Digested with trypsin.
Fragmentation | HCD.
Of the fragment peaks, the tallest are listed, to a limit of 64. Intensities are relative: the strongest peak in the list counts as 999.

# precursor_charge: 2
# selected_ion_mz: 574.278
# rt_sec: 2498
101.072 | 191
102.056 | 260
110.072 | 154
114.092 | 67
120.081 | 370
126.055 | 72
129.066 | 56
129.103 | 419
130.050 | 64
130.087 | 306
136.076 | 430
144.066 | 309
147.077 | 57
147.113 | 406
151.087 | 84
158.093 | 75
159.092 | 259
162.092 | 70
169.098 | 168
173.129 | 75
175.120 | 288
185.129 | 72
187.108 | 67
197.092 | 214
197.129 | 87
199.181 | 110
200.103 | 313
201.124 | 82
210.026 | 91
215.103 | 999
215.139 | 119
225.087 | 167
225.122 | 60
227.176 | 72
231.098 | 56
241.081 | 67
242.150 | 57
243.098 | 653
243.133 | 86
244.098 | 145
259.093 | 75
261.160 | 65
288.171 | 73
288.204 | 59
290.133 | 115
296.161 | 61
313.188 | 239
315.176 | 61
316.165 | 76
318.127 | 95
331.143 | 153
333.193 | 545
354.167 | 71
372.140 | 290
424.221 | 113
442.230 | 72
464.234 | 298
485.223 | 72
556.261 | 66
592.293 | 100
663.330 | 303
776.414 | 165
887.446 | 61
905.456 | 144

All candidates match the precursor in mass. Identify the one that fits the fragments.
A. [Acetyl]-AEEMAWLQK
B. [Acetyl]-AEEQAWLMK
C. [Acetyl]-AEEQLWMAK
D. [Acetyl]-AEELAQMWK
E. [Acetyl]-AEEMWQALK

Answer: D
Matches (b and y ions) = 5 for A, 5 for B, 5 for C, 11 for D and 5 for E.

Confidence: confident
Explained peaks: 101.07 = imm(Q); 102.06 = imm(E); 129.10 = y1-H2O; 130.09 = y1-NH3; 147.11 = y1; 159.09 = imm(W); 185.13 = internal-LA; 200.10 = internal-AQ; 215.10 = a2; 215.14 = internal-EL-CO; 225.09 = b2-H2O; 225.12 = internal-EL-H2O; 231.10 = internal-EE-CO; 241.08 = internal-EE-H2O; 243.10 = b2; 243.13 = internal-EL; 259.09 = internal-EE; 290.13 = internal-MW-CO; 313.19 = internal-LAQ; 316.17 = y2-NH3; 318.13 = internal-MW; 331.14 = internal-AQM; 333.19 = y2; 372.14 = b3; 442.23 = internal-ELAQ; 464.23 = y3; 485.22 = b4; 556.26 = b5; 592.29 = y4; 663.33 = y5; 776.41 = y6; 887.45 = y7-H2O; 905.46 = y7